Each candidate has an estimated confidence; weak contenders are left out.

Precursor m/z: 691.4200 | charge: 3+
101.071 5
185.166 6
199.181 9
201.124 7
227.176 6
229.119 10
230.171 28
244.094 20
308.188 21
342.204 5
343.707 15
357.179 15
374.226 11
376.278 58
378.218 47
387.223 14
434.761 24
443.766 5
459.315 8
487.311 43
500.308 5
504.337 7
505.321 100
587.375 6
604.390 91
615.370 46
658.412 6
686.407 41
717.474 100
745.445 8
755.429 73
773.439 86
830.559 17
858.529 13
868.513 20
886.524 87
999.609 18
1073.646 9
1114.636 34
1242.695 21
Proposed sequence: (+229.16)-SGLQASLIDQILVEK(+229.16)
Conf.: 99%
PTMs: a TMT 6/10/11-plex tag on the N-terminus and a TMT 6/10/11-plex tag on K15
Formula: C87[13C]8H164N20[15N]2O28
Calculated mass: 2071.2295 Da
Mass error: +4.2 ppm
Explained intensity: 87%
Source protein: Carbamoyl phosphate synthase large chain (carB, B8FT10)
Residues: 200-214
Precursor neutral mass: 2071.238 Da
Identified fragments:
y1 376.278
y2 505.321
y3 604.390
y4 717.474
y5 830.559
y7 1073.646
b2 374.226
b3 487.311
b4 615.370
b5 686.407
b6 773.439
b7 886.524
b8 999.609
b9 1114.636
b10 1242.695
b6-18 755.429
b7-18 868.513
a3 459.315
a4 587.375
a5 658.412
a6 745.445
a7 858.529
internal LI-28 199.181
internal SL 201.124
internal LI 227.176
internal ID 229.119
internal DQ 244.094
internal LID 342.204
internal IDQ 357.179
imm Q 101.071
tag ion 230.171

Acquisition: The origin of the sample is Desulfitobacterium hafniense DCB-2. Recorded for this sample: strain: DCB-2; material: cells; extract: OFF-Gel peptide fraction; fraction: 02. Protease for the digest: trypsin. The spectra come from Orbitrap Fusion Lumos, and fragmentation was by HCD.